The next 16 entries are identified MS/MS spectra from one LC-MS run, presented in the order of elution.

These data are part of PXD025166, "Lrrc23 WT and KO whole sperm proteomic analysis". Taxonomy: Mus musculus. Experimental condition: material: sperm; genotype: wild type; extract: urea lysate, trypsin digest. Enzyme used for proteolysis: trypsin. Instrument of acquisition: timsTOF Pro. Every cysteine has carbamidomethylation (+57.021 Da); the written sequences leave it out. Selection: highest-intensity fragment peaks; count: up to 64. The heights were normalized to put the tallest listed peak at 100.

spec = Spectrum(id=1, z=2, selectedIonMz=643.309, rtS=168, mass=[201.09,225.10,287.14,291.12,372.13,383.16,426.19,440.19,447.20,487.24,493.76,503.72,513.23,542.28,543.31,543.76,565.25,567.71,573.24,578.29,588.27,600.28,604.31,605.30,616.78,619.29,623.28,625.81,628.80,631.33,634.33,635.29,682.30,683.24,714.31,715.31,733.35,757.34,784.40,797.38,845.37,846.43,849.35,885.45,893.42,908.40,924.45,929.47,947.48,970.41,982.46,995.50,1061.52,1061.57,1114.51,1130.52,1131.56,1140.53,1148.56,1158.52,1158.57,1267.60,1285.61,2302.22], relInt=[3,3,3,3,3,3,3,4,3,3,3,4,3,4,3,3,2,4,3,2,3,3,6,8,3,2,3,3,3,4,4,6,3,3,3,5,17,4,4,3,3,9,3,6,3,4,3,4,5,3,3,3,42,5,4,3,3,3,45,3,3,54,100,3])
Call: HSNTLEQTAER, probability 0.99
Calculated mass: 1284.6058 Da
From protein: TSC22 domain family protein 2 (Tsc22d2, E9Q7M2)
Position in protein: 192-202
Peak identities: 604.31 [y5] | 733.35 [y6] | 846.43 [y7] | 947.48 [y8] | 1061.52 [y9] | 1148.56 [y10] | 225.10 [b2] | 440.19 [b4] | 682.30 [b6] | 982.46 [b9] | 287.14 [y2-NH3] | 929.47 [y8-H2O] | 893.42 [b8-H2O] | 447.20 [b8-H2O 2+] | 1285.61 [precursor]

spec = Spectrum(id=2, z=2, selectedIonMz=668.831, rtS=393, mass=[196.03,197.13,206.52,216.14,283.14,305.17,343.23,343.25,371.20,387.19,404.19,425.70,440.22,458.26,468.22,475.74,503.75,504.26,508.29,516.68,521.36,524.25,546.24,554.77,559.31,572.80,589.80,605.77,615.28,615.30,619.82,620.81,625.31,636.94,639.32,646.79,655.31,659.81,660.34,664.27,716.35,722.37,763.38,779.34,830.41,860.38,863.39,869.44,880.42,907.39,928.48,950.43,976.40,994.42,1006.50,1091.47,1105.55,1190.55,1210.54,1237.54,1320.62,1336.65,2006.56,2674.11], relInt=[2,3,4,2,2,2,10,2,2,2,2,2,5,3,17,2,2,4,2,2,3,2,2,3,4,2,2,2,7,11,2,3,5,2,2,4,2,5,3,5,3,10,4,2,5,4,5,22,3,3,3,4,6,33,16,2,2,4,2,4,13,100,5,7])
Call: SGSVHFYTDPVK, probability 0.99
Calculated mass: 1335.6459 Da
Peak identities: 343.23 [y3] | 458.26 [y4] | 559.31 [y5] | 722.37 [y6] | 869.44 [y7] | 1006.50 [y8] | 503.75 [y8 2+] | 1105.55 [y9] | 625.31 [y11 2+] | 468.22 [b5] | 615.30 [b6] | 994.42 [b9] | 1091.47 [b10] | 546.24 [b10 2+] | 1190.55 [b11] | 976.40 [b9-H2O] | 440.22 [a5] | 1336.65 [precursor]

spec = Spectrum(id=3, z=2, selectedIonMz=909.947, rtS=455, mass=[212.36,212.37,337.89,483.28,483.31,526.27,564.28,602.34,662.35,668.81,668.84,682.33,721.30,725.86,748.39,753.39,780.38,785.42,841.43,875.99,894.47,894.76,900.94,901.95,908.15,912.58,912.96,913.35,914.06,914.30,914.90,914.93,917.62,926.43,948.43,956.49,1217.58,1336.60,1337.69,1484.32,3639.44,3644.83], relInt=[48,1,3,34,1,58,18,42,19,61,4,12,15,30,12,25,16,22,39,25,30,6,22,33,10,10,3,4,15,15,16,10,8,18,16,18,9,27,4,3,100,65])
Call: GAQLLHCLSSPEDVHR, probability 0.90
Calculated mass: 1817.8843 Da
From protein: Zona pellucida sperm-binding protein 3 receptor (Zp3r, Q60736)
Position in protein: 523-538
Peak identities: 526.27 [y4] | 926.43 [y8] | 1336.60 [y11] | 668.81 [y11 2+] | 780.38 [b7] | 602.34 [b6-H2O] | 900.94 [precursor-H2O 2+]

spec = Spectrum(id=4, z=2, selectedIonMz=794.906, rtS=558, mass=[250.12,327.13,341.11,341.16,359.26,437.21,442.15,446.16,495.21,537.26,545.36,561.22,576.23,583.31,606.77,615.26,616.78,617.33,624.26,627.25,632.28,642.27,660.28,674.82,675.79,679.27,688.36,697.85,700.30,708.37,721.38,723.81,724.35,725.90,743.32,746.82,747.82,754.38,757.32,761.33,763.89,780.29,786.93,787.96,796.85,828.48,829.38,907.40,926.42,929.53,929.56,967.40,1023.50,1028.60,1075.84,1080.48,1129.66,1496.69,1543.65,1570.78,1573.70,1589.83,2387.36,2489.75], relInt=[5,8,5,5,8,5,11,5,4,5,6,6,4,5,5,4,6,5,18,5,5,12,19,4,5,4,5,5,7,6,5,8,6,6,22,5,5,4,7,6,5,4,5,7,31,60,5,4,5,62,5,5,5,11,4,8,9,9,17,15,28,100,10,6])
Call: EGTGDTVTPDASVLVK, probability 0.90
Calculated mass: 1587.7992 Da
From protein: Inactive peptidyl-prolyl cis-trans isomerase FKBP6 (Fkbp6, Q91XW8)
Position in protein: 45-60
Peak identities: 359.26 [y3] | 545.36 [y5] | 828.48 [y8] | 929.53 [y9] | 1028.60 [y10] | 1129.66 [y11] | 561.22 [b6] | 660.28 [b7] | 761.33 [b8] | 721.38 [y15-H2O 2+] | 327.13 [b4-H2O] | 442.15 [b5-H2O] | 642.27 [b7-H2O] | 743.32 [b8-H2O] | 583.31 [int. PDASVL]

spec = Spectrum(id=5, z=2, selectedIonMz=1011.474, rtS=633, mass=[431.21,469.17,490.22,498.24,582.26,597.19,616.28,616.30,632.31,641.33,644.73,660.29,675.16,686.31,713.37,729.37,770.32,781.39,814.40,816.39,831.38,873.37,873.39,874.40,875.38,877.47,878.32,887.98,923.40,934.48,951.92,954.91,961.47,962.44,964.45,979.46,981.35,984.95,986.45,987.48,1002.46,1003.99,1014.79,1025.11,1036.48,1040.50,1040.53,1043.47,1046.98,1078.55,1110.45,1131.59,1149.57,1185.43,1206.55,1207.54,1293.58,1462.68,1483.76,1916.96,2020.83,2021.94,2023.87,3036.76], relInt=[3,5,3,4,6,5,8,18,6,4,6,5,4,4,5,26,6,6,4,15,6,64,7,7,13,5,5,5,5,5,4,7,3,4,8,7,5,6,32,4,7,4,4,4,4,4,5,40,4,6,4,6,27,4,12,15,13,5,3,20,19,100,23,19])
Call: ASNETLISYGIPDNDEQR, probability 0.90
Calculated mass: 2020.9338 Da
From protein: Spermatogenesis-associated protein 33 (Spata33, Q8C624)
Position in protein: 86-103
Peak identities: 873.37 [y7] | 986.45 [y8] | 1043.47 [y9] | 1206.55 [y10] | 1293.58 [y11] | 616.30 [b6] | 729.37 [b7] | 816.39 [b8] | 979.46 [b9] | 1036.48 [b10] | 1149.57 [b11] | 961.47 [b9-H2O] | 962.44 [b9-NH3] | 1002.46 [precursor-H2O 2+] | 2021.94 [precursor] | 1207.54 [y10 13C]

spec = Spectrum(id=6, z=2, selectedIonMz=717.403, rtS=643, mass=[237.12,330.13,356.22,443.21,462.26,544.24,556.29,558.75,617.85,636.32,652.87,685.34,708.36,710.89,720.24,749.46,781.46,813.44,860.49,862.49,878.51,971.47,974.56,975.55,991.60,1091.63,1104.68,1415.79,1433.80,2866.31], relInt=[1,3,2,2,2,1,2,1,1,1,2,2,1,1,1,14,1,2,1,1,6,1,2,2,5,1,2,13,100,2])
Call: EAEILEVLRHPK, probability 0.90
Calculated mass: 1432.8038 Da
From protein: Oxygen-dependent coproporphyrinogen-III oxidase, mitochondrial (Cpox, P36552)
Position in protein: 428-439
Peak identities: 878.51 [y7] | 991.60 [y8] | 1104.68 [y9] | 330.13 [b3] | 443.21 [b4] | 556.29 [b5] | 685.34 [b6] | 974.56 [y8-NH3] | 1433.80 [precursor]

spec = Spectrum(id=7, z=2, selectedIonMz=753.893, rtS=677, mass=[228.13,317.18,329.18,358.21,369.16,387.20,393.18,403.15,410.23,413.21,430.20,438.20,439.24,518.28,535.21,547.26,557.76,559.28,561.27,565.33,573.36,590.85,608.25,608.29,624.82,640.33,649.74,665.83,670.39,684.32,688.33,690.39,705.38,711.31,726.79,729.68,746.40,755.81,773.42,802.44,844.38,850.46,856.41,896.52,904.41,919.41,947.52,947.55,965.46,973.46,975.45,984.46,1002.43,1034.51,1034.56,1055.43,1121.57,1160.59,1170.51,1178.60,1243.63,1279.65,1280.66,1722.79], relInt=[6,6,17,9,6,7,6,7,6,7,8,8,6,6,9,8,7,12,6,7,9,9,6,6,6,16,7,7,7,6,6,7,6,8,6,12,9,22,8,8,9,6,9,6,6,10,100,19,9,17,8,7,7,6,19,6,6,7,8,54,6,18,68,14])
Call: NITGSSPVADFSAIK, probability 0.99
Calculated mass: 1505.7726 Da
From protein: Epidermal growth factor receptor substrate 15 (Eps15, P42567)
Position in protein: 319-333
Peak identities: 565.33 [y5] | 850.46 [y8] | 947.52 [y9] | 1034.56 [y10] | 1121.57 [y11] | 1178.60 [y12] | 1279.65 [y13] | 640.33 [y13 2+] | 329.18 [b3] | 1160.59 [y12-H2O]

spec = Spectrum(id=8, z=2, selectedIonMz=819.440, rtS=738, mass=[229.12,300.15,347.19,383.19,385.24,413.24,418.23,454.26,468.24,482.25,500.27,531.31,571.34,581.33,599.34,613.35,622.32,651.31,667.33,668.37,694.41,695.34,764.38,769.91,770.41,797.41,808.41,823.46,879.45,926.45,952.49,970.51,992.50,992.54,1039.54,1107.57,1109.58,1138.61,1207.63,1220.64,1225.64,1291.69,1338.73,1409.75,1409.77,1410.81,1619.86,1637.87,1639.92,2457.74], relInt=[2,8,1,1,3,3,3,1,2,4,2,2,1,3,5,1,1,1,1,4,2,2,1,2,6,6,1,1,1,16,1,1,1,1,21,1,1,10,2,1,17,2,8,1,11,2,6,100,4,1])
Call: VEALSVLEEHIAAEK, probability 0.99
Calculated mass: 1636.8672 Da
From protein: Adenylate kinase 9 (Ak9, G3UYQ4)
Position in protein: 60-74
Peak identities: 347.19 [y3] | 418.23 [y4] | 531.31 [y5] | 668.37 [y6] | 797.41 [y7] | 926.45 [y8] | 1039.54 [y9] | 1138.61 [y10] | 1225.64 [y11] | 1338.73 [y12] | 1409.77 [y13] | 769.91 [y14 2+] | 229.12 [b2] | 300.15 [b3] | 413.24 [b4] | 500.27 [b5] | 599.34 [b6] | 970.51 [b9] | 1107.57 [b10] | 1220.64 [b11] | 1291.69 [b12] | 1207.63 [y11-H2O] | 482.25 [b5-H2O] | 581.33 [b6-H2O] | 694.41 [b7-H2O] | 823.46 [b8-H2O] | 952.49 [b9-H2O] | 385.24 [a4] | 571.34 [a6] | 1637.87 [precursor]

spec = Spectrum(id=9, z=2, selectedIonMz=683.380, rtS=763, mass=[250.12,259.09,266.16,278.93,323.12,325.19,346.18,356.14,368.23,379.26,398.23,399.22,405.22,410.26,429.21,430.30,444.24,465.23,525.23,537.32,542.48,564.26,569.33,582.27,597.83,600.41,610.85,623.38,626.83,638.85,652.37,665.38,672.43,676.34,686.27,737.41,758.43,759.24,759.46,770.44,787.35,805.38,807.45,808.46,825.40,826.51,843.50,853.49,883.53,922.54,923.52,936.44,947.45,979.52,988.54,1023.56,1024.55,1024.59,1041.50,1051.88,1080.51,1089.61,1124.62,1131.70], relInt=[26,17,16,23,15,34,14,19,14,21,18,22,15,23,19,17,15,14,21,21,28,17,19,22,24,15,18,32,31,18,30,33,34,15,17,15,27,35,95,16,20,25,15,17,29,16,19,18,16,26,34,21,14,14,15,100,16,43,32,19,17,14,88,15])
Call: AGLTTYSELGILK, probability 0.99
Calculated mass: 1364.7551 Da
From protein: Cation channel sperm-associated auxiliary subunit beta (Catsperb, A2RTF1)
Position in protein: 477-489
Peak identities: 430.30 [y4] | 672.43 [y6] | 759.46 [y7] | 1023.56 [y9] | 1124.62 [y10] | 444.24 [b5] | 638.85 [y12-H2O 2+] | 325.19 [b4-H2O]

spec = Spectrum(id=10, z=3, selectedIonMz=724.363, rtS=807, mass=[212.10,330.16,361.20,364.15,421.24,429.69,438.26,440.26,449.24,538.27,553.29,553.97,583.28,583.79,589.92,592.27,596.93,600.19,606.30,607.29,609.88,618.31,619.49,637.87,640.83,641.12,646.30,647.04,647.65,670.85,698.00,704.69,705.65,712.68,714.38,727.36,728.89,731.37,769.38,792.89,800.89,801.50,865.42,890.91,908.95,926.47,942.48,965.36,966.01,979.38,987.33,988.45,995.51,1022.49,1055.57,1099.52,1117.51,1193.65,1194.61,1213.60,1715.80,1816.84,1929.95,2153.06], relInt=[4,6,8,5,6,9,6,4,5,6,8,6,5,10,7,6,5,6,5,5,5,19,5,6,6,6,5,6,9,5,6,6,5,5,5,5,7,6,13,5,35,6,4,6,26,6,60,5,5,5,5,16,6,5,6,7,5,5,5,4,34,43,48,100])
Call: QLLTDFCTHLPNLPDSTAK, probability 0.90
Calculated mass: 2170.0729 Da
From protein: COP9 signalosome complex subunit 4 (Cops4, O88544)
Position in protein: 64-82
Peak identities: 618.31 [y6] | 942.48 [y9] | 1055.57 [y10] | 727.36 [y13 2+] | 800.89 [y14 2+] | 1715.80 [y15] | 1816.84 [y16] | 908.95 [y16 2+] | 1929.95 [y17] | 438.26 [b4-H2O] | 553.29 [b5-H2O] | 606.30 [b10-H2O 2+] | 212.10 [int. PN] | 330.16 [int. LTD] | 364.15 [int. TDF]

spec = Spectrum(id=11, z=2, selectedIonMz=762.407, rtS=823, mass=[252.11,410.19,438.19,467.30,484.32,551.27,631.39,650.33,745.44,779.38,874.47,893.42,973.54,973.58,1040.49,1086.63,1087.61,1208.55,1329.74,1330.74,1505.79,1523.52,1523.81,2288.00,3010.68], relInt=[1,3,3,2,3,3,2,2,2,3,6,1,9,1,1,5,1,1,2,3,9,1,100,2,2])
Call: HGGWIVENFPLVR, probability 0.99
Calculated mass: 1522.8045 Da
From protein: Adenylate kinase 9 (Ak9, G3UYQ4)
Position in protein: 593-605
Peak identities: 484.32 [y4] | 631.39 [y5] | 745.44 [y6] | 874.47 [y7] | 973.54 [y8] | 1086.63 [y9] | 1329.74 [y11] | 252.11 [b3] | 438.19 [b4] | 551.27 [b5] | 650.33 [b6] | 779.38 [b7] | 893.42 [b8] | 1040.49 [b9] | 467.30 [y4-NH3] | 410.19 [a4] | 1523.81 [precursor] | 1330.74 [y11 13C]

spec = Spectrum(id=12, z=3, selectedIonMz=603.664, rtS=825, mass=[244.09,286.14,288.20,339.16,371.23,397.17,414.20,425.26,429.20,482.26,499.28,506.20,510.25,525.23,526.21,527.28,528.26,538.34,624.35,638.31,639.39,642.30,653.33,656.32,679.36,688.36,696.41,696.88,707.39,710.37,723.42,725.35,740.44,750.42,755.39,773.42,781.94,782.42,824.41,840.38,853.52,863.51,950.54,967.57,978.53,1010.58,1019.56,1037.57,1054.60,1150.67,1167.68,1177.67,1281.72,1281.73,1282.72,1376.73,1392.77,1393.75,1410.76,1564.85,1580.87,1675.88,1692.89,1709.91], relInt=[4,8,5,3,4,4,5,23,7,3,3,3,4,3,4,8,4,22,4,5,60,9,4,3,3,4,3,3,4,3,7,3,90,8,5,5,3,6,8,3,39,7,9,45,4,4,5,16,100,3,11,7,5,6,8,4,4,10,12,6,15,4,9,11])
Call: VEGLENLSNLTTLHLR, probability 0.99
Calculated mass: 1807.9792 Da
From protein: Leucine-rich repeat-containing protein 23 (Lrrc23, O35125)
Position in protein: 212-227
Peak identities: 288.20 [y2] | 425.26 [y3] | 538.34 [y4] | 639.39 [y5] | 740.44 [y6] | 853.52 [y7] | 967.57 [y8] | 1054.60 [y9] | 1167.68 [y10] | 1281.73 [y11] | 1410.76 [y12] | 1580.87 [y14] | 1709.91 [y15] | 286.14 [b3] | 528.26 [b5] | 642.30 [b6] | 755.39 [b7] | 723.42 [y6-NH3] | 950.54 [y8-NH3] | 1037.57 [y9-NH3] | 1392.77 [y12-H2O] | 1393.75 [y12-NH3] | 696.88 [y12-H2O 2+] | 781.94 [y14-H2O 2+] | 782.42 [y14-NH3 2+] | 1692.89 [y15-NH3] | 510.25 [b5-H2O] | 824.41 [b8-H2O] | 244.09 [int. EN] | 414.20 [int. GLEN] | 429.20 [int. EGLE]

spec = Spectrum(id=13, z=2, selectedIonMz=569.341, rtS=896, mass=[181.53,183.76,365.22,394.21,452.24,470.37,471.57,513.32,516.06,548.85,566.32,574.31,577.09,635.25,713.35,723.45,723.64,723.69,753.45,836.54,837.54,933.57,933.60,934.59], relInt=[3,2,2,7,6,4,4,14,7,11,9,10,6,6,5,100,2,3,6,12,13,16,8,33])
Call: GFPLPLPAGIR, probability 0.90
Calculated mass: 1136.6706 Da
From protein: Bactericidal permeability-increasing protein (Bpi, Q67E05)
Position in protein: 451-461
Peak identities: 513.32 [y5] | 723.45 [y7] | 836.54 [y8] | 933.60 [y9]

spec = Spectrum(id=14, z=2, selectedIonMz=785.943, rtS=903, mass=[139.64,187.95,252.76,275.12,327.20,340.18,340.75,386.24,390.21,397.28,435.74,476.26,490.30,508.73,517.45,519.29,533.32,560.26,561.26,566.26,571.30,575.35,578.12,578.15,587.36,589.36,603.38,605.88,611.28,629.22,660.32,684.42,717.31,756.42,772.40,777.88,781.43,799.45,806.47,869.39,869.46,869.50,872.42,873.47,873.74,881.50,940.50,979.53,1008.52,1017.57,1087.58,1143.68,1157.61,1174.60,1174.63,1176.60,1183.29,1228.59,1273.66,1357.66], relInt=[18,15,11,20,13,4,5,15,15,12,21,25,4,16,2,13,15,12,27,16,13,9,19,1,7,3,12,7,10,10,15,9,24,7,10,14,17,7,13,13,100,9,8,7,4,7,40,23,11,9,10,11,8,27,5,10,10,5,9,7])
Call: ILAVSFAPLVQPCR, probability 0.99
Calculated mass: 1569.8701 Da
From protein: Protein-L-isoaspartate O-methyltransferase domain-containing protein 2 (Pcmtd2, Q8BHD8)
Position in protein: 211-224
Peak identities: 560.26 [y4] | 772.40 [y6] | 869.46 [y7] | 940.50 [y8] | 1087.58 [y9] | 1174.60 [y10] | 1273.66 [y11] | 397.28 [b4] | 684.42 [b7-H2O]

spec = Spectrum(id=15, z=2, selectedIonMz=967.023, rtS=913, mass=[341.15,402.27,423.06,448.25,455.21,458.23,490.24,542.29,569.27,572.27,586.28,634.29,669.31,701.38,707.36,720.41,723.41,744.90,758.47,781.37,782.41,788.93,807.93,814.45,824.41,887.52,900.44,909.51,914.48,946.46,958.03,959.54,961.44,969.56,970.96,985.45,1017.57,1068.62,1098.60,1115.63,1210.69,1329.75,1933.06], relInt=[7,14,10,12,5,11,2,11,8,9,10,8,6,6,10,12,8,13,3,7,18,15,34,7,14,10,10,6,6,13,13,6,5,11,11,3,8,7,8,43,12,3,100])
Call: TLSSSQTIVEEALTAGVVK, probability 0.90
Calculated mass: 1932.0415 Da
From protein: Tetratricopeptide repeat protein 12 (Ttc12, Q8BW49)
Position in protein: 546-564
Peak identities: 402.27 [y4] | 758.47 [y8] | 887.52 [y9] | 1115.63 [y11] | 1329.75 [y13] | 1098.60 [y11-NH3] | 1210.69 [y12-H2O] | 720.41 [y14-H2O 2+] | 807.93 [y16-NH3 2+] | 586.28 [b6-H2O] | 958.03 [precursor-H2O 2+] | 1933.06 [precursor]

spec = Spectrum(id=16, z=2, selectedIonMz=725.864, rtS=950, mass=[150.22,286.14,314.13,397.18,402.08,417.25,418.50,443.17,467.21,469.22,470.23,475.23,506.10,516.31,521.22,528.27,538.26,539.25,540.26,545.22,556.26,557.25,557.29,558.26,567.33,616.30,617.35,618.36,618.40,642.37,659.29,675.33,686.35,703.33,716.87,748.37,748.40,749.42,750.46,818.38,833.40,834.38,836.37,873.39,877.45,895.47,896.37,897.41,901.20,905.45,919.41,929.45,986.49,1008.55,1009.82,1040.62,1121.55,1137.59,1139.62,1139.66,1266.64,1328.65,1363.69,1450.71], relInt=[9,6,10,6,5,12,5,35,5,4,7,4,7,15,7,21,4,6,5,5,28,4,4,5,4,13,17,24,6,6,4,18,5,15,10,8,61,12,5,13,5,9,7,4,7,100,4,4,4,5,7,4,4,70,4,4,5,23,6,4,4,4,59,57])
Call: SPEELFMTVIER, probability 0.99
Calculated mass: 1449.7174 Da
From protein: Adenylate kinase 9 (Ak9, G3UYQ4)
Position in protein: 273-284
Peak identities: 417.25 [y3] | 516.31 [y4] | 617.35 [y5] | 748.40 [y6] | 895.47 [y7] | 1008.55 [y8] | 1137.59 [y9] | 1266.64 [y10] | 1363.69 [y11] | 314.13 [b3] | 443.17 [b4] | 556.26 [b5] | 703.33 [b6] | 834.38 [b7] | 877.45 [y7-H2O] | 538.26 [b5-H2O] | 286.14 [a3] | 528.27 [a5] | 675.33 [a6] | 716.87 [precursor-H2O 2+] | 616.30 [int. PEELF]